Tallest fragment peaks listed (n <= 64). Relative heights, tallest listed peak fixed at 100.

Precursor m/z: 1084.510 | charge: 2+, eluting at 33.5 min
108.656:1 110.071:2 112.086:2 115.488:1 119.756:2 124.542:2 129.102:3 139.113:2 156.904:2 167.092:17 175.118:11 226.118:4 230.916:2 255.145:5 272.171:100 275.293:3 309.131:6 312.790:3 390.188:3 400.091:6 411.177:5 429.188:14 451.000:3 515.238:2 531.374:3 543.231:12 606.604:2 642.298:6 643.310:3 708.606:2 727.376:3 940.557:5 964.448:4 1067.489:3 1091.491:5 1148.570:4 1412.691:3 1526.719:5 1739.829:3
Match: SFH[+57.0215]NVNTYAIGTYAANDPR
ID confidence: toss-up, 55%
Other contenders: [+57.0215]-SFHNVNTYAIGTYAANDPR - long shot, 20%
The doubt is over which residue is modified.
Measured neutral mass: 2167.005 Da
Peak identities (top candidate):
175.12: y1
272.17: y2
643.31: y6
964.45: y9
1148.57: y11
1412.69: y13
1526.72: y14
1739.83: y16
429.19: b3
543.23: b4
642.30: b5
1091.49: b9
255.15: y2-NH3
411.18: b3-H2O
515.24: a4
309.13: int H[+57.0215]N
110.07: Imm-H
112.09: Imm-R-NH3

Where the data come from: Sampled organism(s): Prevotella intermedia ATCC 25611 = DSM 20706. Conditions of this sample: strain: ATCC 25611; medium: brain-heart infusion and tryptic soy broth with hemin, vitamin K and cysteine; time: 24 h growth. Proteolytic enzyme: trypsin. Run on Orbitrap Fusion Lumos.